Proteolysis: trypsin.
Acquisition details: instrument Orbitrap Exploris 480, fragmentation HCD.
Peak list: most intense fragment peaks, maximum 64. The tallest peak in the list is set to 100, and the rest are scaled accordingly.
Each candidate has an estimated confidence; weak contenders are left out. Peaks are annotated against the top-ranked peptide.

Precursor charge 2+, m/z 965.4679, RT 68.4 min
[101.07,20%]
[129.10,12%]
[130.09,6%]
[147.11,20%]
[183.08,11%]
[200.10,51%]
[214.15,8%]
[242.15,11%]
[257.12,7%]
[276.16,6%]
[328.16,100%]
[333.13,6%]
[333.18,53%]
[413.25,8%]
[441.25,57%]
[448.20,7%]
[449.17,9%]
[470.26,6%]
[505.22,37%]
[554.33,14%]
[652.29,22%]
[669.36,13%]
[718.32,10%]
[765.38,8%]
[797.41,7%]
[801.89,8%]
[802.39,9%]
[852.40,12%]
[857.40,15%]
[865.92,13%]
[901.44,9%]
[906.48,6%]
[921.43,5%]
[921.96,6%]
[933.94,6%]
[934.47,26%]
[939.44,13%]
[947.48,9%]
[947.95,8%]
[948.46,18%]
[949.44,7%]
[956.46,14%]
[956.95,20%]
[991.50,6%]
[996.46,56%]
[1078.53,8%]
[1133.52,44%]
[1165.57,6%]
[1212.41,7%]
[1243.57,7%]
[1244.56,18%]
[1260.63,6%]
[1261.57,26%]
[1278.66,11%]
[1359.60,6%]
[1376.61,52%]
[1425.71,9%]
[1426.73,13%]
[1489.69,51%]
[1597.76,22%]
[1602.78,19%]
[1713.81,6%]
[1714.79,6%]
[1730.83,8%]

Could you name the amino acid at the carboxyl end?
That is lysine (K).

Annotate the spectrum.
{"147.11": "y1 +K", "276.16": "y2 +E", "333.18": "y3 +G", "448.20": "y4 +D", "505.22": "y5 +G", "652.29": "y6 +F", "765.38": "y7 +L", "852.40": "y8 +S", "939.44": "y9 +S", "996.46": "y10 +G", "1133.52": "y11 +H", "1261.57": "y12 +Q", "1376.61": "y13 +D", "1489.69": "y14 +I", "1602.78": "y15 +I", "801.89": "y15(2+)", "1730.83": "y16 +Q", "865.92": "y16(2+)", "200.10": "b2 +AQ", "328.16": "b3 +Q", "441.25": "b4 +I", "554.33": "b5 +I", "669.36": "b6 +D", "797.41": "b7 +Q", "934.47": "b8 +H", "991.50": "b9 +G", "1078.53": "b10 +S", "1165.57": "b11 +S", "1278.66": "b12 +L", "1425.71": "b13 +F", "1597.76": "b15 +GD", "129.10": "y1-H2O", "130.09": "y1-NH3", "921.43": "y9-H2O", "1243.57": "y12-H2O", "1244.56": "y12-NH3", "1359.60": "y13-NH3", "1713.81": "y16-NH3", "857.40": "y16-NH3(2+)", "183.08": "b2-NH3", "1260.63": "b12-H2O", "413.25": "a4", "906.48": "a8", "956.46": "p-H2O(2+)", "956.95": "p-NH3(2+)", "214.15": "int QI-CO", "242.15": "int QI", "257.12": "int QQ", "470.26": "int QIID", "101.07": "Q immonium", "802.39": "y15(2+) iso1", "1426.73": "b13 iso1"}

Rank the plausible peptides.
AQQIIDQHGSSLFGDGEK
Reliability: confident, 99%

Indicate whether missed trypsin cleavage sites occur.
None were missed.

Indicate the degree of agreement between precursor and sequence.
By calculation the m/z is 965.4687, which means an error of -0.8 ppm.

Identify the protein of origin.
Transcriptional activator HlyU (RL1954, Q1MHW3, Rhizobium johnstonii), residues 87 to 104 (other genes whose proteins hold it: 8).

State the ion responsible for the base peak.
m/z: 328.16 | Ion: b3 | Description: the first 3 residues (AQQ), charge 1+